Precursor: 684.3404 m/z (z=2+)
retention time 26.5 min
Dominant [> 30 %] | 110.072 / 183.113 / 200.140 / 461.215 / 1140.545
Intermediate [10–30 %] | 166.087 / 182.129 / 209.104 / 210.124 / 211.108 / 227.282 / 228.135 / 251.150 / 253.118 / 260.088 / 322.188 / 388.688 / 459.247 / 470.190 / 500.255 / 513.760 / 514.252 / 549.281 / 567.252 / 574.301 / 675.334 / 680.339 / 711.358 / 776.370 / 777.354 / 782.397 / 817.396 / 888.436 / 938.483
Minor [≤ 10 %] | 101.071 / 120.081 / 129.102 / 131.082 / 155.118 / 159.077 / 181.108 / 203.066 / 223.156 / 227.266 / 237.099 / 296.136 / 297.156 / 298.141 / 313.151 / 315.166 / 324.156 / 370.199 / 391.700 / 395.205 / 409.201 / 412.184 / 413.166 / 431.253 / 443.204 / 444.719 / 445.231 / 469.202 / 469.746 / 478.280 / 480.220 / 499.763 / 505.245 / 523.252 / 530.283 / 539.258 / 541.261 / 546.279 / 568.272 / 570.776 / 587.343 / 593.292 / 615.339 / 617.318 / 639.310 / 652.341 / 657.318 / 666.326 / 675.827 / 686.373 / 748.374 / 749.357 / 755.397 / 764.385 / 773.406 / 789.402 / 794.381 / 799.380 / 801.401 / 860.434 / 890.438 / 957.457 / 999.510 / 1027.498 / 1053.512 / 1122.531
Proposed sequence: QVSDGVAHIHASF
ID confidence: 0.99
Modified residues: none | Molecular formula: C60H90N18O19 | Monoisotopic mass: 1366.6630 Da | Error: +2.4 ppm | Matched intensity: 66% | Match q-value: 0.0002 | Observed mass: 1366.666 Da | Cleavage: one end was not made by the enzyme
Ions assigned: y1 at 166.087, y2 at 253.118, y3 at 324.156, y4 at 461.215, y5 at 574.301, y6 at 711.358, y7 at 782.397, y7²⁺ at 391.700, y9 at 938.483, y9²⁺ at 469.746, y10 at 1053.512, y11 at 1140.545, y11²⁺ at 570.776, b2 at 228.135, b3 at 315.166, b7 at 657.318, b8 at 794.381, y4-H2O at 443.204, y7-H2O at 764.385, y11-H2O at 1122.531, b2-H2O at 210.124, b2-NH3 at 211.108, b3-H2O at 297.156, b3-NH3 at 298.141, b4-H2O at 412.184, b4-NH3 at 413.166, b5-H2O at 469.202, b5-NH3 at 470.190, b6-H2O at 568.272, b7-H2O at 639.310, b8-H2O at 776.370, b8-NH3 at 777.354, b8-H2O²⁺ at 388.688, b9-NH3 at 890.438, b9-H2O²⁺ at 445.231, b10-NH3 at 1027.498, b10-H2O²⁺ at 513.760, b10-NH3²⁺ at 514.252, b11-H2O²⁺ at 549.281, b12-NH3²⁺ at 593.292, a1 at 101.071, a2 at 200.140, precursor-H2O²⁺ at 675.334, precursor-NH3²⁺ at 675.827, internal-AS-CO at 131.082, internal-AS at 159.077, internal-AH-CO at 181.108, internal-SD at 203.066, internal-AH at 209.104, internal-HI-CO at 223.156, internal-HI at 251.150, internal-SDG at 260.088, internal-HAS at 296.136, internal-AHI at 322.188, internal-AHIH at 459.247, immonium H at 110.072, immonium F at 120.081

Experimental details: Digestion enzyme: trypsin. Frag. method: HCD.